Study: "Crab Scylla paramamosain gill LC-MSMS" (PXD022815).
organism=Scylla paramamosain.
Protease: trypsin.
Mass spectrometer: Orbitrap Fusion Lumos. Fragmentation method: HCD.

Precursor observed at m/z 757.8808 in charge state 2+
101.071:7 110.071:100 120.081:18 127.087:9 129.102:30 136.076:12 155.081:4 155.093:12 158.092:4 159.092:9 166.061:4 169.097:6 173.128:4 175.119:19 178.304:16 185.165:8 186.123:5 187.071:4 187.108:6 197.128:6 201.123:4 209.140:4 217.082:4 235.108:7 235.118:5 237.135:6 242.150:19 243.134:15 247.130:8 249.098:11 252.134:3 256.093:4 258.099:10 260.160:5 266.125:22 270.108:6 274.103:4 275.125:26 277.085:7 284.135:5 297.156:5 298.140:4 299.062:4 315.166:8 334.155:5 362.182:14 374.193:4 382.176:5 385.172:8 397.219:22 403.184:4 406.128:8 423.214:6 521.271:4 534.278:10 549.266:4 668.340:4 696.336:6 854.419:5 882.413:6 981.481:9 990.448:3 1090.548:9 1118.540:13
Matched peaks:
* 260.160 = y2 +QL
* 397.219 = y3 +H
* 534.278 = y4 +H
* 186.123 = b2 +KG
* 315.166 = b3 +E
* 549.266 = b5 +SF
* 696.336 = b6 +F
* 882.413 = b7 +W
* 981.481 = b8 +V
* 1118.540 = b9 +H
* 242.150 = y2-H2O
* 243.134 = y2-NH3
* 169.097 = b2-NH3
* 297.156 = b3-H2O
* 298.140 = b3-NH3
* 385.172 = b4-NH3
* 521.271 = a5
* 668.340 = a6
* 854.419 = a7
* 1090.548 = a9
* 187.071 = int(GE)
* 209.140 = int(VH-CO)
* 217.082 = int(ES)
* 235.108 = int(SF)
* 237.135 = int(VH)
* 247.130 = int(HH-CO)
* 256.093 = int(GES-H2O)
* 266.125 = int(HQ)
* 274.103 = int(GES)
* 275.125 = int(HH)
* 334.155 = int(FW)
* 374.193 = int(VHH)
* 382.176 = int(SFF)
* 403.184 = int(HHQ)
* 423.214 = int(WVH)
* 101.071 = imm Q
* 110.071 = imm H
* 120.081 = imm F
* 159.092 = imm W
Candidate sequences:
1) KGESFFWVHHQL - confident
Chemical formula: C73H99N19O17; Theoretical neutral mass: 1513.7466 Da; Mass error: +0.3 ppm; Bond coverage: 8 of 11; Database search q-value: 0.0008; Neutral mass: 1513.747 Da; Residues whose order the peaks leave open: K1-G2, S4-F5, Q11-L12